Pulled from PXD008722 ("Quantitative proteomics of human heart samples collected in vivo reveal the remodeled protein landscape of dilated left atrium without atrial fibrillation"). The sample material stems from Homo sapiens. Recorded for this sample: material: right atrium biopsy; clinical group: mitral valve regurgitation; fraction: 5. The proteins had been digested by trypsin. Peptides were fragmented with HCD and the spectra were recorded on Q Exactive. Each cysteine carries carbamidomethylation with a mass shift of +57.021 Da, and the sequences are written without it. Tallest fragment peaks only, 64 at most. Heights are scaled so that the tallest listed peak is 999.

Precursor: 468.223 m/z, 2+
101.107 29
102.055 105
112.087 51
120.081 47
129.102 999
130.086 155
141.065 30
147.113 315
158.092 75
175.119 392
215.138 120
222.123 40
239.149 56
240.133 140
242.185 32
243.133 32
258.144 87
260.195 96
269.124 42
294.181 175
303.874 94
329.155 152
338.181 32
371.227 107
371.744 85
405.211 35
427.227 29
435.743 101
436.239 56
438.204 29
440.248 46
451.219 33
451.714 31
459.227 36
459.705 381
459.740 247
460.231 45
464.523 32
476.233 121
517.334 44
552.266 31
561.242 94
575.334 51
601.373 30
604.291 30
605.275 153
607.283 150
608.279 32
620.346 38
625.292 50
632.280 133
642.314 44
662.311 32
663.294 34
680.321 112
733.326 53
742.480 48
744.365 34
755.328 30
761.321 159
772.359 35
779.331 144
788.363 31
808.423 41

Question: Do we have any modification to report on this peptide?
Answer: Yes. Modification entry: deamidation on N3.

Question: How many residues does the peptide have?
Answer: A total of 8 residues.

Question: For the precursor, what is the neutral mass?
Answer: 934.431 Da. Working: subtract the proton mass 1.00728 from the m/z, then multiply by 2.

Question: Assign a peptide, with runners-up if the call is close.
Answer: RGN[+0.9840]TMAER [0.95]

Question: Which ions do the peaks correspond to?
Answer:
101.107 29 ?
102.055 105 E immonium
112.087 51 R-NH3 immonium
120.081 47 ?
129.102 999 ?
130.086 155 ?
141.065 30 ?
147.113 315 ?
158.092 75 y1-NH3+
175.119 392 y1+
215.138 120 ?
222.123 40 ?
239.149 56 ?
240.133 140 ?
242.185 32 ?
243.133 32 ?
258.144 87 ?
260.195 96 ?
269.124 42 ?
294.181 175 ?
303.874 94 ?
329.155 152 b3+
338.181 32 ?
371.227 107 ?
371.744 85 ?
405.211 35 ?
427.227 29 ?
435.743 101 ?
436.239 56 ?
438.204 29 ?
440.248 46 ?
451.219 33 ?
451.714 31 ?
459.227 36 ?
459.705 381 precursor-NH3++
459.740 247 ?
460.231 45 ?
464.523 32 ?
476.233 121 ?
517.334 44 ?
552.266 31 ?
561.242 94 b5+
575.334 51 ?
601.373 30 ?
604.291 30 ?
605.275 153 ?
607.283 150 y5+
608.279 32 ?
620.346 38 ?
625.292 50 ?
632.280 133 b6+
642.314 44 ?
662.311 32 ?
663.294 34 ?
680.321 112 ?
733.326 53 a7+
742.480 48 ?
744.365 34 ?
755.328 30 ?
761.321 159 b7+
772.359 35 ?
779.331 144 y7+
788.363 31 ?
808.423 41 ?

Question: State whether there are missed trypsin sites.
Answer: Yes, 1: after R1.

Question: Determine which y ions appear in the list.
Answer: y1, y5 and y7.

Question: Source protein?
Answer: Dystrobrevin alpha (DTNA, Q9Y4J8), residues 8 to 15.